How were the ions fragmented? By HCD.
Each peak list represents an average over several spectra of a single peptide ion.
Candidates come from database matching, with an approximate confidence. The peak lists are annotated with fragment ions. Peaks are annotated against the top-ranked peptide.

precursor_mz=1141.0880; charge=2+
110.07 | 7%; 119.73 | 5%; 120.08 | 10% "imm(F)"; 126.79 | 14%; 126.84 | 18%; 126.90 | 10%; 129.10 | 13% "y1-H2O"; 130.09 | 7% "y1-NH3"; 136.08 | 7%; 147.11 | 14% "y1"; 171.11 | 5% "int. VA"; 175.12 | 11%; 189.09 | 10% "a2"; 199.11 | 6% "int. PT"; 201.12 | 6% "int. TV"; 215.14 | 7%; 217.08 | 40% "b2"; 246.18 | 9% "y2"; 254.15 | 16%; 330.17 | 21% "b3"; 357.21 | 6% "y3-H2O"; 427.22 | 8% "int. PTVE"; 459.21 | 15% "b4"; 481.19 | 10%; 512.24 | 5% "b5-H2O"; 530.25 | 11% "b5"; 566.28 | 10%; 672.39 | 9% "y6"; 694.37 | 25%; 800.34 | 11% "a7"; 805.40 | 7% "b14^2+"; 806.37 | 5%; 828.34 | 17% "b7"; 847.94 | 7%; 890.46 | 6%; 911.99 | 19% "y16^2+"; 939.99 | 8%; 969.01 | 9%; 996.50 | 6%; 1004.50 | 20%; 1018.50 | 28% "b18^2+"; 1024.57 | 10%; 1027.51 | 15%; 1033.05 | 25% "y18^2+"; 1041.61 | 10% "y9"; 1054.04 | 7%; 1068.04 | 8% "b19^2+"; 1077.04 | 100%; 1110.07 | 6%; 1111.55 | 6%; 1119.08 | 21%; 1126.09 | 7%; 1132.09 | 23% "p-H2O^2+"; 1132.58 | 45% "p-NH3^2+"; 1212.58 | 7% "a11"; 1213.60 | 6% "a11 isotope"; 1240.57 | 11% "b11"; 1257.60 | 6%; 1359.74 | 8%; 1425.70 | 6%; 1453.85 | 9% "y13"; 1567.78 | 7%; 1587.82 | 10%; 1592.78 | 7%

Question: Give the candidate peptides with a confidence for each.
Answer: SELEAFEVALENVRPTVEVK, carrying a sodium ion in place of a proton (+21.982 Da) at an undetermined site (very high)

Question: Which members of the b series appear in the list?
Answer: b2, b3, b4, b5, b7, b11, b14, b18 and b19.